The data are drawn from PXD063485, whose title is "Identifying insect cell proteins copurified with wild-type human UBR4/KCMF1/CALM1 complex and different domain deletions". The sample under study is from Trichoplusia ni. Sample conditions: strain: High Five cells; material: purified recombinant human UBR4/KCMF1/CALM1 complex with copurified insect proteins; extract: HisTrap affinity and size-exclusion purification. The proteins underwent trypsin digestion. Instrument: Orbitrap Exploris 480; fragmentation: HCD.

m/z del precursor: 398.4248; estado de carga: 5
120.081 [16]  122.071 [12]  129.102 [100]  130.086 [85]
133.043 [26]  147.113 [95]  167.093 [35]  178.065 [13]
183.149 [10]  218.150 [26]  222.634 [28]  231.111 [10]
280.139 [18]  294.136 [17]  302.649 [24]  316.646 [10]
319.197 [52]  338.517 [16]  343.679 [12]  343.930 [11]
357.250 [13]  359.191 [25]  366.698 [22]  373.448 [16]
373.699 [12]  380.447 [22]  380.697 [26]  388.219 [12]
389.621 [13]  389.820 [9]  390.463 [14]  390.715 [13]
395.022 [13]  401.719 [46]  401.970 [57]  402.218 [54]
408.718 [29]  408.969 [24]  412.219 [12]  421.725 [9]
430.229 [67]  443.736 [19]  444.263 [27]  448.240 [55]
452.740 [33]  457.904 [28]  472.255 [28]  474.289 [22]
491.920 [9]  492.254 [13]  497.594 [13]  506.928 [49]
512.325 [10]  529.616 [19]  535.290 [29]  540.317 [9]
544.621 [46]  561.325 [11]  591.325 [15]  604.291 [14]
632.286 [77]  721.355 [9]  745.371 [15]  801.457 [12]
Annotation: 147.113 is y1 +K; 357.250 is y3 +PL; 474.289 is y8^2+; 366.698 is b7^2+; 402.218 is b8^2+ +A; 452.740 is b9^2+ +T; 457.904 is b13^3+; 506.928 is b14^3+ +F; 544.621 is b15^3+ +I; 129.102 is y1-H2O; 130.086 is y1-NH3; 443.736 is b9-H2O^2+; 167.093 is a1; 395.022 is precursor-NH3^5+; 120.081 is F immonium
Proposed peptide: H(cam)GRPGIGATHSSRFIPLK 0.15 or (cam)-HGRPGIGATHSSRFIPLK 0.15
Precursor neutral mass: 1987.088 Da